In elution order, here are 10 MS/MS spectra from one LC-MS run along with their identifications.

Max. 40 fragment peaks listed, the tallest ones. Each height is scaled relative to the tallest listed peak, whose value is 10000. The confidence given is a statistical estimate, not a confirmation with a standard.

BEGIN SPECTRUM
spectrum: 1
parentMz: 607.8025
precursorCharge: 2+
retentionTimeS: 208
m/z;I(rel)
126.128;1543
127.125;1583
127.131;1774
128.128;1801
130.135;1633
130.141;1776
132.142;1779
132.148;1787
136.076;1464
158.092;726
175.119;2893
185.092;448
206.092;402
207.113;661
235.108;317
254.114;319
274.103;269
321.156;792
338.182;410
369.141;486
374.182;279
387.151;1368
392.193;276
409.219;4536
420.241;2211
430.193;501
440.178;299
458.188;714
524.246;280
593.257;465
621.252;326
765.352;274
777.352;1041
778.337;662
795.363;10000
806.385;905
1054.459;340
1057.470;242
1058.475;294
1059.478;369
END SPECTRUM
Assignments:
* 175.12 = y1
* 338.18 = y2
* 409.22 = y3
* 524.25 = y4
* 795.36 = y7
* 420.24 = b1
* 806.39 = b5
* 158.09 = y1-NH3
* 321.16 = y2-NH3
* 392.19 = y3-NH3
* 254.11 = y4-NH3++
* 777.35 = y7-H2O
* 778.34 = y7-NH3
* 185.09 = int PS
* 207.11 = int AY-CO
* 235.11 = int AY
* 274.10 = int SDA
* 387.15 = int PSSD
* 458.19 = int PSSDA
* 621.25 = int PSSDAY
* 136.08 = imm(Y)
Sequence: (itraq8)-DPSSDAYR [0.99]
Formula: C44[13C]7H79N14[15N]O19
Protein: Eukaryotic translation initiation factor 3 subunit G (TIF35, Q04067)
Protein's organism: Saccharomyces cerevisiae
Residues the ladder does not order: P2-S4

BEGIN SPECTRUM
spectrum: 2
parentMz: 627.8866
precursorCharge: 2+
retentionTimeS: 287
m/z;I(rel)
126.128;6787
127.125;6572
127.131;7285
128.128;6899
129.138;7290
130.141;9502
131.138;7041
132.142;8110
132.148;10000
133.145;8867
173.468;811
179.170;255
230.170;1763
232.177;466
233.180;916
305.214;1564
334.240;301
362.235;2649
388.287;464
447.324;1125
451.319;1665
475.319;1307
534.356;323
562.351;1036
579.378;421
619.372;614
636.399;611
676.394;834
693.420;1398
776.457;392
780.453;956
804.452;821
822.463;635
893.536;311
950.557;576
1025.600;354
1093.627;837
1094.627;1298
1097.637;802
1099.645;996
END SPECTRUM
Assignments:
* 451.32 = y1
* 579.38 = y2
* 636.40 = y3
* 693.42 = y4
* 780.45 = y5
* 893.54 = y6
* 362.24 = b1
* 475.32 = b2
* 562.35 = b3
* 619.37 = b4
* 676.39 = b5
* 804.45 = b6
* 334.24 = a1
* 447.32 = a2
* 534.36 = a3
* 776.46 = a6
* 305.21 = cleaved tag
Sequence: (itraq8)-GLSGGQK(itraq8) [0.90]
Formula: C40[13C]14H95N15[15N]2O16
Residues the ladder does not order: none

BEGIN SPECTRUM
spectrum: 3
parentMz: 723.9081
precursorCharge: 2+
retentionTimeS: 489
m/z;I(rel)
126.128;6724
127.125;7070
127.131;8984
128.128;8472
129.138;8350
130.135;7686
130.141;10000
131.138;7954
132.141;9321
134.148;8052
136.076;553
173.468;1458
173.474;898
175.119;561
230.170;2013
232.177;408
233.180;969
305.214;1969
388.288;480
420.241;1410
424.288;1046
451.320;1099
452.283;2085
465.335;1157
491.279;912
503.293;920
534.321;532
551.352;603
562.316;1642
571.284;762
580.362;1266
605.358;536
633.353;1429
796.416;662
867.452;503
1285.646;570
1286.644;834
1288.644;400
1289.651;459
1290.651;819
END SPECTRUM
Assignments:
* 451.32 = y1
* 580.36 = y2
* 452.28 = b1
* 551.35 = b2
* 867.45 = b6
* 424.29 = a1
* 305.21 = cleaved tag
Sequence: (itraq8)-FVSGGDEK(itraq8) [0.90]
Formula: C50[13C]14H103N15[15N]2O20
Protein: Elongator complex protein 2 (ELP2, P42935)
Protein's organism: Saccharomyces cerevisiae
Residues the ladder does not order: S3-D6

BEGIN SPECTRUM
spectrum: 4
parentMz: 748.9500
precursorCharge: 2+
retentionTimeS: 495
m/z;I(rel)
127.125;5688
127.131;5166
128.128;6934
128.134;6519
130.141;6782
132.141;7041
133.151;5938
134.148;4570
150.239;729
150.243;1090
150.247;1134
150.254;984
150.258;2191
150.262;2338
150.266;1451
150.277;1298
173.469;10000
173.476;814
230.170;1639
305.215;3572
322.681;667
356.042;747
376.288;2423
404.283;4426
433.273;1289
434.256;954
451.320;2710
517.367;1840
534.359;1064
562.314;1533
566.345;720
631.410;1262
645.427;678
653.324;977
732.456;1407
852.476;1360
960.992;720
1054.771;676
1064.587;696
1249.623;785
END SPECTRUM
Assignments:
* 451.32 = y1
* 566.35 = y2
* 852.48 = y5
* 404.28 = b1
* 517.37 = b2
* 645.43 = b3
* 732.46 = b4
* 376.29 = a1
* 305.22 = cleaved tag
Sequence: (itraq8)-VLQSAQDK(itraq8) [0.99]
Formula: C51[13C]14H113N17[15N]2O20
Protein: Large ribosomal subunit protein uL10m (MRPL11, P36521)
Protein's organism: Saccharomyces cerevisiae
Residues the ladder does not order: A5-Q6

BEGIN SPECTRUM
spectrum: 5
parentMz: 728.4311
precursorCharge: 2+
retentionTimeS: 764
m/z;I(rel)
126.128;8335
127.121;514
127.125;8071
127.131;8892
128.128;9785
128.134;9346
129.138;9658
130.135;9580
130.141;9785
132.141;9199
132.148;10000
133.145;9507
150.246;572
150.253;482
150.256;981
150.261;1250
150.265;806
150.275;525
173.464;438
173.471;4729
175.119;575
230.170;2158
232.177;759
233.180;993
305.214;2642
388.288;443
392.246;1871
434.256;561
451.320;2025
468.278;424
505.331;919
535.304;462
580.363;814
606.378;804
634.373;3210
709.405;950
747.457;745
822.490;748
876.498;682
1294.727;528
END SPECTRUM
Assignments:
* 451.32 = y1
* 580.36 = y2
* 709.41 = y3
* 822.49 = y4
* 392.25 = b1
* 505.33 = b2
* 634.37 = b3
* 747.46 = b4
* 876.50 = b5
* 606.38 = a3
* 305.21 = cleaved tag
Sequence: (itraq8)-SLEIEEK(itraq8) [0.90]
Formula: C50[13C]14H110N14[15N]2O21
Protein: Protein phosphatase PP2A regulatory subunit B (CDC55, Q00362)
Protein's organism: Saccharomyces cerevisiae
Residues the ladder does not order: none

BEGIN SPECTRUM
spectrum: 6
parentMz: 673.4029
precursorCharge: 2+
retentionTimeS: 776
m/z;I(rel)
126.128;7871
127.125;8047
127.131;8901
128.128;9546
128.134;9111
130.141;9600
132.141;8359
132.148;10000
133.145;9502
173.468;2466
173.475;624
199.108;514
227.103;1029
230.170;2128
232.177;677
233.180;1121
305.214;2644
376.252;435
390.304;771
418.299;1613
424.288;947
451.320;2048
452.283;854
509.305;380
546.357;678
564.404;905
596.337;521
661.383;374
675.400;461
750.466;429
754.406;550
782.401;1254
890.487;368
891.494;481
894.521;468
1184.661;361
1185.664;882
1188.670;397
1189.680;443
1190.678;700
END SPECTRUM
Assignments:
* 451.32 = y1
* 564.40 = y2
* 750.47 = y4
* 894.52 = y6
* 452.28 = b1
* 509.31 = b2
* 596.34 = b3
* 782.40 = b5
* 424.29 = a1
* 754.41 = a5
* 305.21 = cleaved tag
Sequence: (itraq8)-FGSGELK(itraq8) [0.90]
Formula: C47[13C]14H100N14[15N]2O17
Protein: Ribonucleotide reductase inhibitor protein SML1 (SML1, Q04964)
Protein's organism: Saccharomyces cerevisiae
Residues the ladder does not order: G4-E5

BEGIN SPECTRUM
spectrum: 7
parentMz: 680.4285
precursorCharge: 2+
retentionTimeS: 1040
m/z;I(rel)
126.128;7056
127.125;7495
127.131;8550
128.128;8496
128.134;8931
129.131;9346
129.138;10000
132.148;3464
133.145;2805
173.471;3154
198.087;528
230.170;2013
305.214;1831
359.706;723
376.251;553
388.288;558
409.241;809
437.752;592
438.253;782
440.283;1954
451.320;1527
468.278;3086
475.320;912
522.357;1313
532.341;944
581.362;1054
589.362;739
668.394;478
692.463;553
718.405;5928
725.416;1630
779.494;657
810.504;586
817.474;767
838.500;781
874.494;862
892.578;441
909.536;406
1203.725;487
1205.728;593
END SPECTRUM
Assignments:
* 451.32 = y1
* 522.36 = y2
* 692.46 = y4
* 779.49 = y5
* 892.58 = y6
* 468.28 = b1
* 581.36 = b2
* 668.39 = b3
* 725.42 = b4
* 838.50 = b5
* 909.54 = b6
* 440.28 = a1
* 810.50 = a5
* 305.21 = cleaved tag
Sequence: (itraq8)-YLSGIAK(itraq8) [0.90]
Formula: C49[13C]14H106N14[15N]2O16
Residues the ladder does not order: none

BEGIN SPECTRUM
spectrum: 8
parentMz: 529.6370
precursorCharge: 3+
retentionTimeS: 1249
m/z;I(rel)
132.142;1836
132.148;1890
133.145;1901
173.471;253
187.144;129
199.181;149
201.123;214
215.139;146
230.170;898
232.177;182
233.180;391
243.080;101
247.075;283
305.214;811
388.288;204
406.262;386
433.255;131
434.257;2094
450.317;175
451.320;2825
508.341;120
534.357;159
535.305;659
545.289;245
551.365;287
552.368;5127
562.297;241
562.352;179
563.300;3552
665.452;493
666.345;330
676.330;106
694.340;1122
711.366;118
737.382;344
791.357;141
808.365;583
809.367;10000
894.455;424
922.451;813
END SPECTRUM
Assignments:
* 451.32 = y1
* 552.37 = y2
* 665.45 = y3
* 434.26 = b1
* 563.30 = b2
* 694.34 = b3
* 809.37 = b4
* 922.45 = b5
* 534.36 = y2-H2O
* 545.29 = b2-H2O
* 676.33 = b3-H2O
* 791.36 = b4-H2O
* 406.26 = a1
* 535.31 = a2
* 666.35 = a3
* 894.46 = a5
* 187.14 = int IT-CO
* 215.14 = int IT
* 247.08 = int MD
* 305.21 = cleaved tag
Sequence: (itraq8)-EEMDLITK(itraq8) [0.99]
Formula: C55[13C]14H119N15[15N]2O22S
Protein: Obg-like ATPase 1 (OLA1, P38219)
Protein's organism: Saccharomyces cerevisiae
Residues the ladder does not order: none

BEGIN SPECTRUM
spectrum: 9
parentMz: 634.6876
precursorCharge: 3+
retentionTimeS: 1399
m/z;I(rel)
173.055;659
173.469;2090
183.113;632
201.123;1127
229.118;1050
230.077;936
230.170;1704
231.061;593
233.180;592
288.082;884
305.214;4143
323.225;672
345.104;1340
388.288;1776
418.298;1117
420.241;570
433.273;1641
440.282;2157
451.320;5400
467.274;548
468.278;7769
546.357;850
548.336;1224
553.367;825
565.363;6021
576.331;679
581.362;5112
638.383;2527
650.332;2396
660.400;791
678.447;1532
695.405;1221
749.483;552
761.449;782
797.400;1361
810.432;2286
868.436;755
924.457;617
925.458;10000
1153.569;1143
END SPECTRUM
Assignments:
* 451.32 = y1
* 565.36 = y2
* 678.45 = y3
* 749.48 = y4
* 468.28 = b1
* 581.36 = b2
* 638.38 = b3
* 695.41 = b4
* 810.43 = b5
* 925.46 = b6
* 1153.57 = b8
* 548.34 = y2-NH3
* 440.28 = a1
* 553.37 = a2
* 173.06 = int GD
* 201.12 = int DI-CO
* 229.12 = int DI
* 230.08 = int GGD
* 231.06 = int DD
* 288.08 = int GDD
* 345.10 = int GGDD
* 305.21 = cleaved tag
Sequence: (itraq8)-YIGGDDIDALNK(itraq8) [0.99]
Formula: C70[13C]14H136N20[15N]2O27
Protein: COPII coat assembly protein SEC16 (SEC16, P48415)
Protein's organism: Saccharomyces cerevisiae
Residues the ladder does not order: I7-D8

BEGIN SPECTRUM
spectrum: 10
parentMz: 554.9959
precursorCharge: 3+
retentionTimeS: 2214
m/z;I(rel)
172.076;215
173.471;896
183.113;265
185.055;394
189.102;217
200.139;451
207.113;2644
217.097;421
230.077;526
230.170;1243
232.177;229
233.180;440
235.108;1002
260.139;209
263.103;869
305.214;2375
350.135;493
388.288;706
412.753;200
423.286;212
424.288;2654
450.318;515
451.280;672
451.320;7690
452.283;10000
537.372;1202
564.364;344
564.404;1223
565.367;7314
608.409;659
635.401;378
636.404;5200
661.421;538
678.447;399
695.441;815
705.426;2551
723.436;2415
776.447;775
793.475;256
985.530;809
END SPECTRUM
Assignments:
* 451.32 = y1
* 564.40 = y2
* 678.45 = y3
* 793.48 = y4
* 452.28 = b1
* 565.37 = b2
* 636.40 = b3
* 723.44 = b4
* 985.53 = b6
* 661.42 = y3-NH3
* 776.45 = y4-NH3
* 705.43 = b4-H2O
* 424.29 = a1
* 537.37 = a2
* 608.41 = a3
* 695.44 = a4
* 207.11 = int SF-CO
* 217.10 = int SF-H2O
* 230.08 = int DN
* 235.11 = int SF
* 263.10 = int FD
* 350.14 = int SFD
* 305.21 = cleaved tag
Sequence: (itraq8)-FLASFDNLK(itraq8) [0.99]
Formula: C64[13C]14H123N17[15N]2O20
Protein: Adenylyl cyclase-associated protein (SRV2, P17555)
Protein's organism: Saccharomyces cerevisiae
Residues the ladder does not order: none

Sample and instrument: Sample source (organism): Saccharomyces cerevisiae. The proteins underwent trypsin digestion. Peptides were fragmented with HCD.